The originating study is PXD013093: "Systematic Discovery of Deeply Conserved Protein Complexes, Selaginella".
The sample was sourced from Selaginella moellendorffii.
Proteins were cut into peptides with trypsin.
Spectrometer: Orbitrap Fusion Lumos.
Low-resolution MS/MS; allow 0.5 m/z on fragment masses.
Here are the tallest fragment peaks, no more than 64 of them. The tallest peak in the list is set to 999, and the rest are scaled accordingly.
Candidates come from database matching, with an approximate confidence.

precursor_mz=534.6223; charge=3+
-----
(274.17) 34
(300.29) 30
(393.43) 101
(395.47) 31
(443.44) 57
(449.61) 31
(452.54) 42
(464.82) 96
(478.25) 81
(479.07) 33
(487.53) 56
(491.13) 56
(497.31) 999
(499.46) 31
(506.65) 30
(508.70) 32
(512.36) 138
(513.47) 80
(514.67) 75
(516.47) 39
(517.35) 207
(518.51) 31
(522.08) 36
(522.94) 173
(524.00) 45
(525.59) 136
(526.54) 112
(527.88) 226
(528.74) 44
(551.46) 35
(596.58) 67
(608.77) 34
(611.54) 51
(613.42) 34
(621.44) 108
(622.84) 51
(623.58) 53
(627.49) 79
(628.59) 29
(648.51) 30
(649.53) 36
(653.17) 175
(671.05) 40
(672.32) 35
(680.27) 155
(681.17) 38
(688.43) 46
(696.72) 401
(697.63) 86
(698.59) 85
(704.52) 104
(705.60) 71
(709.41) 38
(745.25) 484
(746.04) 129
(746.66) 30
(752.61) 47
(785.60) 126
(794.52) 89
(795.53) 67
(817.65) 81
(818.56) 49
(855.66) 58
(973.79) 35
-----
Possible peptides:
1. IPFFAAGISSVMHPK	confident
PTMs: none | Formula: C76H116N18O18S | Calculated mass: 1600.8436 Da | Error: +0.9 ppm | Share of listed intensity explained: 47% | Bonds covered: 8 of 14 | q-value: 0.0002 | From protein: coproporphyrinogen oxidase (SELMODRAFT_131328, D8T3V0) | Location: 81-95 | Species: Selaginella moellendorffii | Stretches of unproven order: F3-A6, M12-H13, P14-K15
Ion assignments: 512.36: y4; 611.54: y5; 785.60: y7; 393.43: y7 2+; 478.25: y9 2+; 696.72: y13 2+; 464.82: y13 3+; 745.25: y14 2+; 497.31: y14 3+; 704.52: b7; 817.65: b8; 680.27: b13 2+; 818.56: b8 isotope